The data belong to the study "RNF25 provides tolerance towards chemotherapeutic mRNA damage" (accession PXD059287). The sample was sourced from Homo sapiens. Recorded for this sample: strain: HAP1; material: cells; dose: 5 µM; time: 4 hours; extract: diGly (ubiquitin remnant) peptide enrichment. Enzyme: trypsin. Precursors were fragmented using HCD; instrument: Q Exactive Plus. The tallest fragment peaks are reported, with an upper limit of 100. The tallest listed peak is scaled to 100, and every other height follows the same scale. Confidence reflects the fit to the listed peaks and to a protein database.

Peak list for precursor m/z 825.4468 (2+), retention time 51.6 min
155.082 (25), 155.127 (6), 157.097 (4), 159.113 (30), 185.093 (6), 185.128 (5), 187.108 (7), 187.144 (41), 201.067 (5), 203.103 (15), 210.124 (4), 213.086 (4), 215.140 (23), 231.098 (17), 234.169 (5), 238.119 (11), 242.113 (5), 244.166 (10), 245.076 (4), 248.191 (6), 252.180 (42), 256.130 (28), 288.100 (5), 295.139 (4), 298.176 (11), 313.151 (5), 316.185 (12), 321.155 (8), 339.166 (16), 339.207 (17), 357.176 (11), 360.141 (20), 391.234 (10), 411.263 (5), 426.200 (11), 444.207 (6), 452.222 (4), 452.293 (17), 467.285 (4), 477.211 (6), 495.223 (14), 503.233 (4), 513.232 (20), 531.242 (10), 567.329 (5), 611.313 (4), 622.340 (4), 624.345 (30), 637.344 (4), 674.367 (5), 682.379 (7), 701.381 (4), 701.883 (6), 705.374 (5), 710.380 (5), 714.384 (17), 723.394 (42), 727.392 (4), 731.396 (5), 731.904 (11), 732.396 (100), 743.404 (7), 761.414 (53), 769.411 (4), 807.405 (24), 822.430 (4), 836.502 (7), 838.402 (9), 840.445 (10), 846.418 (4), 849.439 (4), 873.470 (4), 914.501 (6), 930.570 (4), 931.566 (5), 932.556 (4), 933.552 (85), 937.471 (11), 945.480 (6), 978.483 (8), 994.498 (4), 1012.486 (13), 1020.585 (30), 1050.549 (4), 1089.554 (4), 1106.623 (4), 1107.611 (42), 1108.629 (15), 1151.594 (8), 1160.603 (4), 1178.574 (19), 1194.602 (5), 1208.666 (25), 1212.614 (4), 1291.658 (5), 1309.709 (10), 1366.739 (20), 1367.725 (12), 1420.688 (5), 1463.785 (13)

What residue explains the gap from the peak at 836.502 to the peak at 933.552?
Spacing 97.050 -> proline (P), residue mass 97.053.

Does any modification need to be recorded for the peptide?
Yes. Mods: a heavy SILAC label on K17.

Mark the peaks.
| m/z | ion |
|---|---|
| 155.127 | y(1) +K(+8) |
| 252.180 | y(2) +P |
| 339.207 | y(3) +S |
| 452.293 | y(4) +I |
| 567.329 | y(5) +D |
| 624.345 | y(6) +G |
| 836.502 | y(8) +LV |
| 933.552 | y(9) +P |
| 467.285 | y(9) 2+ |
| 1020.585 | y(10) +S |
| 1107.611 | y(11) +S |
| 1208.666 | y(12) +T |
| 1309.709 | y(13) +T |
| 1366.739 | y(14) +G |
| 1463.785 | y(15) +P |
| 732.396 | y(15) 2+ |
| 187.108 | b(2) +SV |
| 234.169 | y(2)-H2O |
| 723.394 | y(15)-H2O 2+ |
| 159.113 | a(2) |
| 155.082 | int. PG |
| 157.097 | int. VG |
| 185.093 | int. SP |
| 203.103 | int. TT |
| 238.119 | int. PGT-H2O |
| 256.130 | int. PGT |
| 298.176 | int. SPL |
| 357.176 | int. PGTT |
| 444.207 | int. PGTTS |
| 531.242 | int. PGTTSS |

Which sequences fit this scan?
SVPGTTSSPLVGDISPK(+8) [99%]

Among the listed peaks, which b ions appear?
b2.

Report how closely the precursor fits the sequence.
Against the calculated m/z of 825.4454, the error is +1.7 ppm.

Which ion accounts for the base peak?
m/z 732.396 corresponds to y(15) 2+, i.e. the last 15 residues (PGTTSSPLVGDISPK), charge 2+.

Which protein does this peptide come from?
Sex comb on midleg-like protein 2 (SCML2, Q9UQR0), residues 576 to 592.